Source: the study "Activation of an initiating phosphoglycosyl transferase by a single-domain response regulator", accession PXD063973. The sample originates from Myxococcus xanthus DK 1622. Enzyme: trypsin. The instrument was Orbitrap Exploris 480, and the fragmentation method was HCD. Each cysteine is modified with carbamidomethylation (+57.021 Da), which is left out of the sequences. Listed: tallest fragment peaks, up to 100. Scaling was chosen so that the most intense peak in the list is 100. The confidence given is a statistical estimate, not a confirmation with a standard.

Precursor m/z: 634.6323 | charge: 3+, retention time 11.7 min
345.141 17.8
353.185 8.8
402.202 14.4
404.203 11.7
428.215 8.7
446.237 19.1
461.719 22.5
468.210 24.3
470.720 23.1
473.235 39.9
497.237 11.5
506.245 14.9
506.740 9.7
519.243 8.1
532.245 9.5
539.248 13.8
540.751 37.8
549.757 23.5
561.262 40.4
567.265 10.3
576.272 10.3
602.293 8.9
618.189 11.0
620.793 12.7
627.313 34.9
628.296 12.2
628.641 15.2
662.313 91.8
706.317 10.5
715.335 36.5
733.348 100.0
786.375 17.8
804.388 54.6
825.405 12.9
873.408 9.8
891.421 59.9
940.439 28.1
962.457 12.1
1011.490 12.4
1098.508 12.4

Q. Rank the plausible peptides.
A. KSGEAPGPTDASAATDEAAR
How sure: 99%

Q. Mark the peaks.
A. 345.141 is internal SGEA; 353.185 is internal PGPT; 402.202 is b4; 404.203 is b9-H2O^2+; 446.237 is y4; 461.719 is b10-H2O^2+; 468.210 is internal PGPTD; 470.720 is b10^2+; 473.235 is b5; 497.237 is b11-H2O^2+; 506.245 is b11^2+; 539.248 is y11^2+; 540.751 is b12-H2O^2+; 549.757 is b12^2+; 561.262 is y5; 576.272 is b13-H2O^2+; 620.793 is b14^2+; 627.313 is b7; 628.641 is p-H2O^3+; 662.313 is y6; 706.317 is y15-H2O^2+; 715.335 is y15^2+; 733.348 is y7; 786.375 is y8-H2O; 804.388 is y8; 825.405 is b9; 873.408 is y9-H2O; 891.421 is y9; 940.439 is b10; 962.457 is y10; 1011.490 is b11; 1098.508 is b12

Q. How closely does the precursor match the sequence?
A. -0.6 ppm, based on a calculated m/z of 634.6327.

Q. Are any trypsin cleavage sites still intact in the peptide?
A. n = 1; after K1.

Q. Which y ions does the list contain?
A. y4, y5, y6, y7, y8, y9, y10, y11 and y15.

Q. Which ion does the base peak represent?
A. m/z 733.348 is due to y7, that is, the last 7 residues (ATDEAAR), charge 1+.